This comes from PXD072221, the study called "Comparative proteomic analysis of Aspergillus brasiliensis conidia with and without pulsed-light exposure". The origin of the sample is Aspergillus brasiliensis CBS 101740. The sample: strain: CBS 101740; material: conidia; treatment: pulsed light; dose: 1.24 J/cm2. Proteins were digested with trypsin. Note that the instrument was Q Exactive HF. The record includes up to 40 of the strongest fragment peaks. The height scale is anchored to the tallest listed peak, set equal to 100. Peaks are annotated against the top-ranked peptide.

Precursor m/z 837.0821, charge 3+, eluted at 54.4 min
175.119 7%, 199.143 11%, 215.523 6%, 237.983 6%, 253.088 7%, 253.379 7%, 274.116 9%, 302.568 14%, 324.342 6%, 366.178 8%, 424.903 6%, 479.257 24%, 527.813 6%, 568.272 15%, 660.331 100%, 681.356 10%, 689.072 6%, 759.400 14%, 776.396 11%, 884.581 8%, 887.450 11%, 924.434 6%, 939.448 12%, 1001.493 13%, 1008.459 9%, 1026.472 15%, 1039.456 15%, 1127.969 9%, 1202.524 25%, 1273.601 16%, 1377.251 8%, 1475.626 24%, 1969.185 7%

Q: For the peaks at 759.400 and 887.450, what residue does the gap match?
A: gap=128.050; residue=glutamine (Q); residue mass=128.059

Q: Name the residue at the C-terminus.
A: R = arginine.

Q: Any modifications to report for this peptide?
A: No, none.

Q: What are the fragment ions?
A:
- 175.119: y1
- 253.088: b2
- 366.178: b3
- 479.257: b4
- 660.331: y6
- 759.400: y7
- 776.396: b7
- 887.450: y8
- 939.448: b8
- 1001.493: y9
- 1008.459: b9-18
- 1026.472: b9
- 1273.601: y12

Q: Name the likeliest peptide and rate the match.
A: {"HDILPEAYSPLGSQNQVPTTGER": 0.99}

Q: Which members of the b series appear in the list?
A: b2, b3, b4, b7, b8 and b9.

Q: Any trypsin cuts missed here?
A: None.

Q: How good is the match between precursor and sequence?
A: theoretical_mz=837.0821; error=0.0 ppm.

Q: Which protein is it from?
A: D-xylose reductase [NAD(P)H] (ASPBRDRAFT_40027, A0A1L9USV6), residues 210 to 232.